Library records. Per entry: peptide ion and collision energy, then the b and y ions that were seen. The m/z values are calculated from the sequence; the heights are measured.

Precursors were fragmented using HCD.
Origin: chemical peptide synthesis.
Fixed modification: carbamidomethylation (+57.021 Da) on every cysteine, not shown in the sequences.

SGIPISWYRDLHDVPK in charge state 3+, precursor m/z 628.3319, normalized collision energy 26
- 244.166/8 "y2"
- 258.145/7 "b3"
- 343.234/4 "y3"
- 664.841/1 "y10^2+"
- 708.357/13 "y11^2+"
- 764.899/5 "y12^2+"
- 813.425/100 "y13^2+"
- 869.967/1 "y14^2+"

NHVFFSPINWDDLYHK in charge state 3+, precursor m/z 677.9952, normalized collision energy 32
- 147.113/16 "y1"
- 252.109/100 "b2"
- 280.663/1 "y4^2+"
- 284.172/55 "y2"
- 338.177/2 "y5^2+"
- 351.178/87 "b3"
- 366.677/12 "b6^2+"
- 395.690/1 "y6^2+"
- 415.203/14 "b7^2+"
- 447.235/24 "y3"
- 488.730/8 "y7^2+"
- 498.246/36 "b4"
- 545.751/8 "y8^2+"
- 560.319/19 "y4"
- 602.293/1 "y9^2+"
- 621.806/1 "b10^2+"
- 645.314/31 "b5"
- 650.820/12 "y10^2+"
- 675.346/25 "y5"
- 694.336/5 "y11^2+"
- 732.346/86 "b6"
- 790.373/42 "y6"
- 829.399/3 "b7"
- 942.483/13 "b8"
- 976.452/33 "y7"
- 1056.526/10 "b9"
- 1090.495/50 "y8"
- 1203.579/6 "y9"
- 1300.632/5 "y10"
- 1387.664/2 "y11"

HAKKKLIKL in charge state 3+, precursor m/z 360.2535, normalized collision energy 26
- 132.102/66 "y1"
- 209.103/69 "b2"
- 233.150/37 "b4^2+"
- 260.197/45 "y2"
- 297.198/63 "b5^2+"
- 307.734/17 "y5^2+"
- 337.198/14 "b3"
- 353.740/21 "b6^2+"
- 373.281/19 "y3"
- 410.282/86 "b7^2+"
- 435.829/9 "y7^2+"
- 465.293/11 "b4"
- 471.347/27 "y8^2+"
- 474.329/100 "b8^2+"
- 486.365/24 "y4"
- 593.388/11 "b5"
- 614.460/17 "y5"
- 706.472/19 "b6"
- 819.556/38 "b7"